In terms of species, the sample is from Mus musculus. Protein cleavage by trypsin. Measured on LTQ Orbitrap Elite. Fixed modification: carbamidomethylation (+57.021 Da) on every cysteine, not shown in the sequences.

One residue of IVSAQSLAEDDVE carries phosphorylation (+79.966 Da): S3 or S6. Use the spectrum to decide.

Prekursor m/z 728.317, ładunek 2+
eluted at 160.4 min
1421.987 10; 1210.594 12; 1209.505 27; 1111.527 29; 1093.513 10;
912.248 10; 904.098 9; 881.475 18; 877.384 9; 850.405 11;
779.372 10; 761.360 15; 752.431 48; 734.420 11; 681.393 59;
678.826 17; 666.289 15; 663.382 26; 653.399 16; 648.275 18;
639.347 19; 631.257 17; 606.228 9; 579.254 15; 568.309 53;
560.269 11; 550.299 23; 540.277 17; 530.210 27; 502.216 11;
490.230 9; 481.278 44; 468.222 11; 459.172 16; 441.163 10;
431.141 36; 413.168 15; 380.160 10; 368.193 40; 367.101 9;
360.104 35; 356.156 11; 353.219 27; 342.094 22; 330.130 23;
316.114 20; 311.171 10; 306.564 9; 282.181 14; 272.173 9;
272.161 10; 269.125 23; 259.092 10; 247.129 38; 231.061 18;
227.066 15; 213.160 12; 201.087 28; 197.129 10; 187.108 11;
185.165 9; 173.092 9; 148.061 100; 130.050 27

b3 at 380.160, b5 at 579.254 and y8 at 877.384 can be matched with the modification on S3, but not with it on S6. The modification is placed on S3, which gives IVS(ph)AQSLAEDDVE.

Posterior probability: 0.99
What each peak is: y1-H2O 130.050; y1 148.061; AE-CO internal 173.092; a2 185.165; AE internal 201.087; b2 213.160; DD internal 231.061; y2 247.129; SLA internal 272.161; b3-H3PO4 282.181; AED internal 316.114; DDV internal 330.130; EDD-H2O internal 342.094; b4-H3PO4 353.219; EDD internal 360.104; S(ph)AQ internal 367.101; b3 380.160; AEDD internal 431.141; y4-H2O 459.172; b5-H3PO4 481.278; b6-H3PO4 568.309; b5 579.254; y5 606.228; b6-H2O 648.275; b6 666.289; b7-H3PO4 681.393; b8-H3PO4 752.431; b7-H2O 761.360; b7 779.372; b8 850.405; y8 877.384; b9-H3PO4 881.475; b11-H3PO4 1111.527; b11 1209.505; b12-H3PO4 1210.594